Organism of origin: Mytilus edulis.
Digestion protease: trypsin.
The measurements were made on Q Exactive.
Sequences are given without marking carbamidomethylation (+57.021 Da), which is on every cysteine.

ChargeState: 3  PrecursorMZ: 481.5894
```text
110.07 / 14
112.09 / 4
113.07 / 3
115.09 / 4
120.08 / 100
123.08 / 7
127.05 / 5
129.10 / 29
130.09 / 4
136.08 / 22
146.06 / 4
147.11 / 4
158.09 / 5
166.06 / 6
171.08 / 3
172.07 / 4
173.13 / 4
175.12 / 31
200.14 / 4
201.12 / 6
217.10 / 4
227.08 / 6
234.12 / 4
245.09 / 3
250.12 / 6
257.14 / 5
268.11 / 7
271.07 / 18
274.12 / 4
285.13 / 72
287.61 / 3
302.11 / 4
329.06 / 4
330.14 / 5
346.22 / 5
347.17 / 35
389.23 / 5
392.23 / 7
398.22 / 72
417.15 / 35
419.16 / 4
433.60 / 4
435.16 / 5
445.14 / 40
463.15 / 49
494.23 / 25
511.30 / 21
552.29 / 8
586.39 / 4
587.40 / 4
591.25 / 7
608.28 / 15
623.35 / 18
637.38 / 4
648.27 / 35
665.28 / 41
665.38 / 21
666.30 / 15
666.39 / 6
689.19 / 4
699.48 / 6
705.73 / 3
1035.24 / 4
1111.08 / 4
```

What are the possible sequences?
FHILPGIGNFGDR (confident)

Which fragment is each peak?
110.07: Imm-H, 112.09: Imm-R-NH3, 120.08: Imm-F, 158.09: y1-NH3, 172.07: int. GN, 175.12: y1, 257.14: a2, 285.13: b2, 330.14: y3-NH3, 347.17: y3, 398.22: b3, 494.23: y4, 511.30: b4, 591.25: y5-NH3, 608.28: y5, 637.38: a6, 648.27: y6-NH3, 665.38: b6